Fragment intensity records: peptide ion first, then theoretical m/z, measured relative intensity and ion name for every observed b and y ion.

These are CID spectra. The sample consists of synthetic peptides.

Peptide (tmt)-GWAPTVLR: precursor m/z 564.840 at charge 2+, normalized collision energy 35
#1 175.119  300 <y1>
#2 287.192  170 <b1>
#3 288.203  20 <y2>
#4 293.190  10 <y5^2>
#5 387.271  70 <y3>
#6 421.748  20 <y7^2>
#7 473.271  360 <b2>
#8 488.319  60 <y4>
#9 544.308  989 <b3>
#10 585.372  390 <y5>
#11 641.361  20 <b4>
#12 656.409  420 <y6>
#13 742.409  470 <b5>
#14 841.477  999 <b6>
#15 842.488  410 <y7>
#16 954.561  849 <b7>

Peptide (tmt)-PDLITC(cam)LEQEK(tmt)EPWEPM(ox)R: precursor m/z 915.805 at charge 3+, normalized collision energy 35
#1 419.207  111 <y3>
#2 442.250  333 <b2>
#3 831.382  222 <y6>
#4 852.417  111 <y11^2>
#5 893.495  333 <b11^2>
#6 958.016  777 <b12^2>
#7 1099.582  111 <b14^2>
#8 1152.582  555 <y16^2>
#9 1164.103  999 <b15^2>
#10 1171.623  222 <b8>

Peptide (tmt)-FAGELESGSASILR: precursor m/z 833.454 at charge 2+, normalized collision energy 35
#1 288.203  20 <y2>
#2 377.239  460 <b1>
#3 395.725  20 <y8^2>
#4 401.287  20 <y3>
#5 448.276  330 <b2>
#6 488.319  60 <y4>
#7 505.297  200 <b3>
#8 559.356  50 <y5>
#9 581.309  40 <y11^2>
#10 634.340  989 <b4>
#11 646.388  70 <y6>
#12 703.410  210 <y7>
#13 747.424  519 <b5>
#14 790.442  999 <y8>
#15 876.466  879 <b6>
#16 919.484  440 <y9>
#17 963.498  180 <b7>
#18 1020.520  140 <b8>
#19 1032.568  799 <y10>
#20 1107.552  150 <b9>
#21 1161.611  170 <y11>
#22 1178.589  130 <b10>
#23 1218.632  679 <y12>
#24 1265.621  180 <b11>
#25 1289.670  879 <y13>
#26 1378.705  90 <b12>
#27 1491.789  250 <b13>

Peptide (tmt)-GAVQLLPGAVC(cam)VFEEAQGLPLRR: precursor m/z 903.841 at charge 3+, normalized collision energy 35
#1 287.192  40 <b1>
#2 331.220  10 <y2>
#3 356.235  20 <y6^2>
#4 358.229  130 <b2>
#5 420.264  10 <y7^2>
#6 455.783  210 <y8^2>
#7 457.297  180 <b3>
#8 520.304  180 <y9^2>
#9 541.357  60 <y4>
#10 584.825  60 <y10^2>
#11 585.356  360 <b4>
#12 654.441  30 <y5>
#13 658.359  40 <y11^2>
#14 698.440  509 <b5>
#15 707.894  60 <y12^2>
#16 711.462  50 <y6>
#17 787.909  40 <y13^2>
#18 811.524  999 <b6>
#19 837.443  50 <y14^2>
#20 839.521  30 <y7>
#21 872.962  140 <y15^2>
#22 910.558  40 <y8>
#23 949.999  839 <y17^2>
#24 965.598  20 <b8>
#25 1006.541  370 <y18^2>
#26 1036.635  90 <b9>
#27 1039.601  40 <y9>
#28 1063.083  340 <y19^2>
#29 1127.112  200 <y20^2>
#30 1135.704  120 <b10>
#31 1168.643  30 <y10>
#32 1176.646  370 <y21^2>
#33 1212.165  170 <y22^2>
#34 1268.201  400 <b22^2>
#35 1295.734  50 <b11>
#36 1315.712  30 <y11>
#37 1394.803  50 <b12>
#38 1541.871  40 <b13>
#39 1670.914  50 <b14>
#40 1799.956  60 <b15>
#41 1801.938  10 <y16>
#42 1898.990  10 <y17>

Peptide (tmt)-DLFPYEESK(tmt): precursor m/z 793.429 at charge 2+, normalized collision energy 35
#1 345.197  280 <b1>
#2 376.276  40 <y1>
#3 458.281  360 <b2>
#4 463.308  150 <y2>
#5 592.350  130 <y3>
#6 605.350  669 <b3>
#7 702.402  20 <b4>
#8 721.393  70 <y4>
#9 865.466  40 <b5>
#10 884.456  50 <y5>
#11 981.509  999 <y6>
#12 994.508  90 <b6>
#13 1123.551  100 <b7>
#14 1128.578  220 <y7>
#15 1210.583  20 <b8>
#16 1241.661  120 <y8>

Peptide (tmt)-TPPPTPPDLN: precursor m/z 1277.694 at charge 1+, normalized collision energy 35
#1 555.277  120 <y5>
#2 656.325  10 <y6>
#3 723.424  90 <b5>
#4 753.378  50 <y7>
#5 850.430  90 <y8>
#6 947.483  999 <y9>
#7 1032.556  180 <b8>
#8 1145.640  160 <b9>

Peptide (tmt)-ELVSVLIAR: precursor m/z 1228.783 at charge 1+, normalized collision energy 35
#1 359.213  30 <b1>
#2 472.324  110 <y4>
#3 571.393  170 <y5>
#4 658.425  210 <y6>
#5 757.466  320 <b5>
#6 870.550  999 <b6>
#7 983.634  440 <b7>
#8 1054.671  340 <b8>

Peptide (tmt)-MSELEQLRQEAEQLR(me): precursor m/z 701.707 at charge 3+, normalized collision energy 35
#1 302.219  30 <y2>
#2 361.211  70 <b1>
#3 430.277  250 <y3>
#4 448.243  40 <b2>
#5 522.283  20 <y8^2>
#6 559.320  90 <y4>
#7 577.285  310 <b3>
#8 608.831  360 <b8^2>
#9 630.357  300 <y5>
#10 642.855  649 <y10^2>
#11 672.861  50 <b9^2>
#12 690.369  210 <b4>
#13 737.382  490 <b10^2>
#14 759.400  150 <y6>
#15 763.918  559 <y12^2>
#16 772.901  100 <b11^2>
#17 819.412  390 <b5>
#18 828.439  90 <y13^2>
#19 837.422  739 <b12^2>
#20 871.955  200 <y14^2>
#21 887.458  320 <y7>
#22 901.451  999 <b13^2>
#23 947.471  210 <b6>
#24 957.993  420 <b14^2>
#25 1043.559  10 <y8>
#26 1060.555  70 <b7>
#27 1216.656  10 <b8>

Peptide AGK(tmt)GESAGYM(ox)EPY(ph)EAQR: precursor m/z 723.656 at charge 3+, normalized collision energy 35
#1 272.176  10 <b4^2>
#2 303.178  30 <y2>
#3 336.698  20 <b5^2>
#4 374.215  60 <y3>
#5 415.732  80 <b7^2>
#6 422.173  330 <y6^2>
#7 444.243  30 <b8^2>
#8 486.324  110 <b3>
#9 503.257  100 <y4>
#10 525.775  90 <b9^2>
#11 543.345  80 <b4>
#12 560.212  150 <y8^2>
#13 599.292  300 <b10^2>
#14 641.744  220 <y9^2>
#15 663.813  669 <b11^2>
#16 670.255  480 <y10^2>
#17 672.388  170 <b5>
#18 705.773  400 <y11^2>
#19 712.340  340 <b12^2>
#20 746.287  90 <y5>
#21 749.289  70 <y12^2>
#22 759.420  130 <b6>
#23 813.811  30 <y13^2>
#24 830.457  240 <b7>
#25 833.855  50 <b13^2>
#26 842.321  40 <y14^2>
#27 843.340  999 <y6>
#28 887.478  100 <b8>
#29 898.376  40 <b14^2>
#30 933.895  40 <b15^2>
#31 972.382  60 <y7>
#32 997.924  50 <b16^2>
#33 1020.950  20 <y15^2>
#34 1050.542  160 <b9>
#35 1119.418  170 <y8>
#36 1197.577  40 <b10>
#37 1282.481  40 <y9>
#38 1326.620  90 <b11>
#39 1339.502  50 <y10>

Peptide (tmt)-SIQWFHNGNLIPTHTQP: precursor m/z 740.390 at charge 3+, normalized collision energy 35
#1 514.779  179 <b6^2>
#2 539.288  26 <y10^2>
#3 558.345  51 <b3>
#4 571.801  231 <b7^2>
#5 583.283  51 <y5>
#6 600.312  128 <b8^2>
#7 657.333  307 <b9^2>
#8 664.839  205 <y12^2>
#9 680.336  359 <y6>
#10 713.875  461 <b10^2>
#11 744.424  51 <b4>
#12 770.417  999 <b11^2>
#13 793.420  77 <y7>
#14 869.467  103 <b13^2>
#15 891.493  154 <b5>
#16 906.504  51 <y8>
#17 937.997  128 <b14^2>
#18 988.521  154 <b15^2>
#19 1028.552  26 <b6>
#20 1052.550  77 <b16^2>
#21 1077.569  51 <y10>
#22 1191.612  51 <y11>

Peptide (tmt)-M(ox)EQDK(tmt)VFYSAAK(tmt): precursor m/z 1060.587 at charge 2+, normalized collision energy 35
#1 686.424  999 <y8^2>
#2 749.334  500 <b4>
#3 915.514  250 <y6>
#4 1371.840  999 <y8>